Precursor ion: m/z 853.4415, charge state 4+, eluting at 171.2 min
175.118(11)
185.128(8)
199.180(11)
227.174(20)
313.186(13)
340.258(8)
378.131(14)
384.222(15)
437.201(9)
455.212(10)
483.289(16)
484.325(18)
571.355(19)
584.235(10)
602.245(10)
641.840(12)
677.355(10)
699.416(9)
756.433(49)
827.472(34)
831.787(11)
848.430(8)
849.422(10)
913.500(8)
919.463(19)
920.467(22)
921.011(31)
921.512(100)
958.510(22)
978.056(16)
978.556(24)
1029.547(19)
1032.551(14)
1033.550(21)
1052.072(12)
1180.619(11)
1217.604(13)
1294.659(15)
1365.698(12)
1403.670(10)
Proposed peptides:
#1 ALQAVNSVQSGNLALAASAAAVDAGMAMAGQSPVLR | 0.90
Modifications: none | Backbone bonds with an ion: 14 of 35 | Source protein: Polypyrimidine tract-binding protein 1 (PTBP1, P26599) | Protein's organism: Homo sapiens | Measured neutral mass: 3409.737 Da | Order not fixed by the main ion series: A1-L2, N6-V22, D23-A24, G25-M26, P33-L35
Annotated peaks:
| m/z | ion |
|---|---|
| 175.118 | y1 +R |
| 484.325 | y4 +PVL |
| 571.355 | y5 +S |
| 699.416 | y6 +Q |
| 756.433 | y7 +G |
| 827.472 | y8 +A |
| 958.510 | y9 +M |
| 1029.547 | y10 +A |
| 1217.604 | y12 +GM |
| 1403.670 | y14 +DA |
| 185.128 | b2 +AL |
| 313.186 | b3 +Q |
| 384.222 | b4 +A |
| 483.289 | b5 +V |
| 849.422 | y18-H2O++ |

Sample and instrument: Derived from Homo sapiens. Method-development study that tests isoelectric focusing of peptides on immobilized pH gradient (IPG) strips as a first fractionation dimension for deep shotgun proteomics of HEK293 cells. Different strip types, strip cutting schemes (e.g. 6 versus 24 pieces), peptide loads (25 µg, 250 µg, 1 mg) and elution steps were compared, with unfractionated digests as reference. Fragmentation | HCD.